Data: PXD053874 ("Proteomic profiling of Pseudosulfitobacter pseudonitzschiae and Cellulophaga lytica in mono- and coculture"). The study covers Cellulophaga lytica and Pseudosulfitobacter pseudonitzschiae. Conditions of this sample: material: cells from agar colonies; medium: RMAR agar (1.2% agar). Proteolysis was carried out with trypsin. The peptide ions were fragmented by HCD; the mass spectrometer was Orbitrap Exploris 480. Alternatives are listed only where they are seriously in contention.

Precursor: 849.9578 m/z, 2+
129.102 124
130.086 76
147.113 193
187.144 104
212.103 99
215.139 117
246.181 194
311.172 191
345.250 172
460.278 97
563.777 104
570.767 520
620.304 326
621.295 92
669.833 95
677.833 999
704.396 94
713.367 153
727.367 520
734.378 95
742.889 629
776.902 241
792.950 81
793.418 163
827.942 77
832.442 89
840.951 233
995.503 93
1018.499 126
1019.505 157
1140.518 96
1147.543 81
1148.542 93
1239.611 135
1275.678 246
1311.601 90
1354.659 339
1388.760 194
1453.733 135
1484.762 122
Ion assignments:
147.113,y1+ +K
246.181,y2+ +V
345.250,y3+ +V
460.278,y4+ +D
704.396,y6+ +ML
1484.762,y12+
742.889,y12++
793.418,y13++ +T
215.139,b2+ +IT
995.503,b8+
563.777,b9++ +M
1354.659,b11+ +LD
677.833,b11++
1453.733,b12+ +V
727.367,b12++
776.902,b13++ +V
129.102,y1-H2O+
130.086,y1-NH3+
734.378,y12-NH3++
187.144,a2+
840.951,p-H2O++
Assignment: ITPFNRHEMLDVVK (confident)
Modified residues: none
Cleavages seen: 8 of 13
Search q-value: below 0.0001
From protein: succinate dehydrogenase (Celly_1407, F0RHX0)
Protein positions: 184-197
Organism: Cellulophaga lytica
Neutral mass: 1697.901 Da
Order taken from the database: P3-E8